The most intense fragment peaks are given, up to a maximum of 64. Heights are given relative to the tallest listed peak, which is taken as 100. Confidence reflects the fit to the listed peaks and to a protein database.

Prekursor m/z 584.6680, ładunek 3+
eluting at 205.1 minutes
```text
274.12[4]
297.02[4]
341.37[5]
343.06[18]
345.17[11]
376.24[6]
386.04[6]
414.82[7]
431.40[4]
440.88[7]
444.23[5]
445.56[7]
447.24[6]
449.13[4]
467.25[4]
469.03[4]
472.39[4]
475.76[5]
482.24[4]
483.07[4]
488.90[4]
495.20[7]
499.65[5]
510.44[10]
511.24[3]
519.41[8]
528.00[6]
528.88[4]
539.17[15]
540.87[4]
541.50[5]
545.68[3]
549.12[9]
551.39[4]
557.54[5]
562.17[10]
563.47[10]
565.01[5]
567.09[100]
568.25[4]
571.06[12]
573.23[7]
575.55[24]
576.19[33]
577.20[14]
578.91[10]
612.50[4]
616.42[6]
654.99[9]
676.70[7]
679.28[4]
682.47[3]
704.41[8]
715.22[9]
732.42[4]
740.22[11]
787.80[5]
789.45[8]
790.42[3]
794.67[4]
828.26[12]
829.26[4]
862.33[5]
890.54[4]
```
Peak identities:
m/z 274.12: y2 +VR
m/z 345.17: y3 +A
m/z 444.23: y4 +V
m/z 715.22: y7 +GDV
m/z 575.55: b3 +[+229.1629]-M[+15.9949]VV
m/z 890.54: b6 +TLT
m/z 654.99: b10^2
m/z 740.22: b12^2 +VA
m/z 510.44: b7-H2O^2
m/z 539.17: y10^2 or b8-H2O^2
m/z 789.45: b5 or b13^2
m/z 578.91: p-H2O^3
Peptide candidates:
1. [+229.1629]-M[+15.9949]VVTLTFGDVVAVR, 0.99
Elemental formula: C76[13C]4H135N18[15N]O22S | Calculated mass: 1750.9854 Da | Precursor mass error: -1.9 ppm | Share of listed intensity explained: 22% | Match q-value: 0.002 | From protein: Fatty acid-binding protein, brain (Fabp7, P55051) | Residues: 114-127 | Taxon: Rattus norvegicus | Order not shown by the fragments: M1-V3, T4-T6, G8-V10, V13-R14

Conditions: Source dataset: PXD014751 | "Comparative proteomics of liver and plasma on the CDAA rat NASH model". Sample: Rattus norvegicus. Liver homogenised, or plasma depleted of six abundant proteins; SDS denaturation, TCEP/iodoacetamide, acetone precipitation, trypsin/LysC digest, TMT labelling, high-pH reversed-phase fractionation into 8 fractions; nanoLC C18 75 cm, Orbitrap Fusion Lumos SPS-MS3. Sample details: strain: Han Wistar (RjHan:WI); time: 12 weeks on diet; diet: CDAA and CSAA animals mixed in one TMT plex. The peptides result from digestion with trypsin. The fragmentation method was CID, and the measurements were made on Orbitrap Fusion Lumos. Fragment tolerance: 0.5 m/z.